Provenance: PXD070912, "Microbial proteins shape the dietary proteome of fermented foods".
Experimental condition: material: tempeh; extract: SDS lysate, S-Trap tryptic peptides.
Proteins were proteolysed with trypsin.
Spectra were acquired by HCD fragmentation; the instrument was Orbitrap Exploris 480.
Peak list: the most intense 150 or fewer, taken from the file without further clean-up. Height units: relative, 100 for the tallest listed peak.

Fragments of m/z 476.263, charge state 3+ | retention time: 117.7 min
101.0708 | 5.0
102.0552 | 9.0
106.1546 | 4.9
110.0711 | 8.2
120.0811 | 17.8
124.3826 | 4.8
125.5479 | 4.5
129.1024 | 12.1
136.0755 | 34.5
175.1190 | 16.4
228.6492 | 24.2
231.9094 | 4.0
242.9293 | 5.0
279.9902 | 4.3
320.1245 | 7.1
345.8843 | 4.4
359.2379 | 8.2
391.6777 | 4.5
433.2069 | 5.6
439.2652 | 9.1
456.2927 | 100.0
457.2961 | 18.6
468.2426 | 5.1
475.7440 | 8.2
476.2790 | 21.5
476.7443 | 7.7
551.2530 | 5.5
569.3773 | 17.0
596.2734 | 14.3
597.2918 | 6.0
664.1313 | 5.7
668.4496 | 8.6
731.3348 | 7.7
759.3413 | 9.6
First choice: N(deam)GFIYYVLPAIR
Conf.: 0.98
Lower-ranked matches: nothing close
Mods: deamidation on N1; Elemental formula: C70H103N15O17; Theoretical neutral mass: 1425.7656 Da; Bonds covered: 8 of 11; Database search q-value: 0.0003; Neutral mass: 1425.767 Da; Residues whose order the peaks leave open: N1-F3, A10-I11
Peak identities: 120.0811 [imm F], 136.0755 [imm Y], 175.1190 [y1], 228.6492 [y4++], 320.1245 [b3], 359.2379 [y3], 433.2069 [b4], 439.2652 [y4-NH3], 456.2927 [y4], 457.2961 [y4 13C], 569.3773 [y5], 596.2734 [b5], 668.4496 [y6], 759.3413 [b6]